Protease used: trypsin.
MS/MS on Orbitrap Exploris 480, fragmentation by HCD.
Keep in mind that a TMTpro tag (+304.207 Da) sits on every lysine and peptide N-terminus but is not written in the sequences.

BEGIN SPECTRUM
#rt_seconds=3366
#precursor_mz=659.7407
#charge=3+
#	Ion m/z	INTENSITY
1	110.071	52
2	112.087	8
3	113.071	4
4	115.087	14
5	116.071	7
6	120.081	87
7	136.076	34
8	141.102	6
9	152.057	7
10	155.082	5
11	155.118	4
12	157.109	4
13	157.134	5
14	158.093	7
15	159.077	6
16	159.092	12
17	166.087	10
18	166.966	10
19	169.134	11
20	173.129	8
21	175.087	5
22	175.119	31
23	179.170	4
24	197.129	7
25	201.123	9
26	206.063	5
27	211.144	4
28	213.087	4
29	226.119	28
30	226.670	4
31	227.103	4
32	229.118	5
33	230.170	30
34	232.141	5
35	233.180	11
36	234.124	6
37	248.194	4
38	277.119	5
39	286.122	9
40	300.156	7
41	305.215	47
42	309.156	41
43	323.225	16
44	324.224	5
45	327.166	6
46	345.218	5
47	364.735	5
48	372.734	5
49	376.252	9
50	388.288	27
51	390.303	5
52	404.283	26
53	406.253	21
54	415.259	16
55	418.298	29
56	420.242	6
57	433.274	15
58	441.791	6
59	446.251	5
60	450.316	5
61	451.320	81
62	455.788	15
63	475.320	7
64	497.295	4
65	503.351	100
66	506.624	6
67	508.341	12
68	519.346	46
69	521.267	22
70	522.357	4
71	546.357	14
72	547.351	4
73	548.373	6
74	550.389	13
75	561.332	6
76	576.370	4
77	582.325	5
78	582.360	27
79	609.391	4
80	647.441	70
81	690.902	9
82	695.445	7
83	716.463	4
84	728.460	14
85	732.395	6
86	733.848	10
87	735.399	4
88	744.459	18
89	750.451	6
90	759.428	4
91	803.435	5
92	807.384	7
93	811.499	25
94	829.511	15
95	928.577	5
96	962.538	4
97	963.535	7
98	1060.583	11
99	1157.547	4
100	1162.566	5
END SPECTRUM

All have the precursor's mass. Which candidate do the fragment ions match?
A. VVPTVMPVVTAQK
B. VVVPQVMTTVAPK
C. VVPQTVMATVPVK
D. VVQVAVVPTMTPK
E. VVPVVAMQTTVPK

Option C: VVPQTVMATVPVK. Per candidate, the matched b and y ions number 3 for A, 4 for B, 9 for C, 4 for D and 6 for E.

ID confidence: 99%
Marked peaks: y1+ 451.320; y2+ 550.389; y3+ 647.441; y3++ 324.224; b1+ 404.283; b2+ 503.351; b4+ 728.460; b5+ 829.511; b6+ 928.577; b5-H2O+ 811.499; int PQT-H2O 309.156; int PQT 327.166; tag ion 305.215